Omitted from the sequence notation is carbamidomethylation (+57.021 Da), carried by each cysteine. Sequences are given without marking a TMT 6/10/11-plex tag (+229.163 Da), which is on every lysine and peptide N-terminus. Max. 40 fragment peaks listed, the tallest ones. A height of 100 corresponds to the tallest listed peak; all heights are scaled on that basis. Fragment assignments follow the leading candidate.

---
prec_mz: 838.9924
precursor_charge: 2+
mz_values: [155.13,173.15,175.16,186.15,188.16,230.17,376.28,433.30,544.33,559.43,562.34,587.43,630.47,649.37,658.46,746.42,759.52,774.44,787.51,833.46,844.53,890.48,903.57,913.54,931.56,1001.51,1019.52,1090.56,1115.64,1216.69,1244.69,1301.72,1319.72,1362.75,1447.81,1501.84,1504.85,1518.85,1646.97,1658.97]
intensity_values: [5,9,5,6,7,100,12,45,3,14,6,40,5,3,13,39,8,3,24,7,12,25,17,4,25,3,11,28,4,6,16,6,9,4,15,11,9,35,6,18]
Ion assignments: y1 +K 376.28, y2 +G 433.30, y3 +E 562.34, y4 +S 649.37, y5 +P 746.42, y6 +S 833.46, y7 +G 890.48, y8 +E 1019.52, y9 +A 1090.56, b1 +K 587.43, b2 +A 658.46, b3 +E 787.51, b4 +G 844.53, b5 +S 931.56, b7 +PS 1115.64, b8 +E 1244.69, b9 +G 1301.72, y3-18 544.33, y8-18 1001.51, b5-18 913.54, a1 559.43, a2 630.47, a3 759.52, a5 903.57, a8 1216.69, whole tag 230.17
Call: KAEGSPSEGK
Confidence: high
Other contenders: none close
Mods: only the fixed ones; Elemental formula: C64[13C]12H128N15[15N]3O23; Calculated mass: 1675.9713 Da; Share of listed intensity explained: 77%; Source protein: Ribosome-binding protein 1 (RRBP1, Q9P2E9); Organism: Homo sapiens; Precursor neutral mass: 1675.970 Da

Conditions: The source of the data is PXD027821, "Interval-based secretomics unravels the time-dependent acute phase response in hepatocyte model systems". Organism: Homo sapiens. Digestion: trypsin. These spectra were measured on Q Exactive.